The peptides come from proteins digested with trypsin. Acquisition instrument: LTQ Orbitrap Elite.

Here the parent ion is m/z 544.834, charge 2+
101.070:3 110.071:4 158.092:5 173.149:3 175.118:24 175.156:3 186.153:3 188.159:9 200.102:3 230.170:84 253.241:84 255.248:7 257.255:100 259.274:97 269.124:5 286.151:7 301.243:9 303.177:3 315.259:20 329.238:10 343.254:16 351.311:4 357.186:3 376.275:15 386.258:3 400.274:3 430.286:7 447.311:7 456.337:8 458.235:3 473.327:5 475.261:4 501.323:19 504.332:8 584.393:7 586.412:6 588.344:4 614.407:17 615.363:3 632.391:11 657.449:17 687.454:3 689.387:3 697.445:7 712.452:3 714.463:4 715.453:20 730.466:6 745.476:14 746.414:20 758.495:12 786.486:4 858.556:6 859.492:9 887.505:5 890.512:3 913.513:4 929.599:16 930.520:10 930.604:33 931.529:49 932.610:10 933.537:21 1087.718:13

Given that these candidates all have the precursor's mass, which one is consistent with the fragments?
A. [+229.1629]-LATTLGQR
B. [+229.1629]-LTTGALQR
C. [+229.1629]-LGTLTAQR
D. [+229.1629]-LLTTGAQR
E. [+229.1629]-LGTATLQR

[+229.1629]-LGTLTAQR, listed as C.

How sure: 0.99
Labelled peaks:
- imm. Q, 101.070
- y1-NH3, 158.092
- y1, 175.118
- tag ion, 230.170
- y2-NH3, 286.151
- y2, 303.177
- a1, 315.259
- b1, 343.254
- y3-NH3, 357.186
- b2, 400.274
- y4-NH3, 458.235
- a3, 473.327
- y4, 475.261
- b3, 501.323
- a4, 586.412
- y5, 588.344
- b4, 614.407
- a5, 687.454
- y6, 689.387
- b5-H2O, 697.445
- b5, 715.453
- y7, 746.414
- a6, 758.495
- b6, 786.486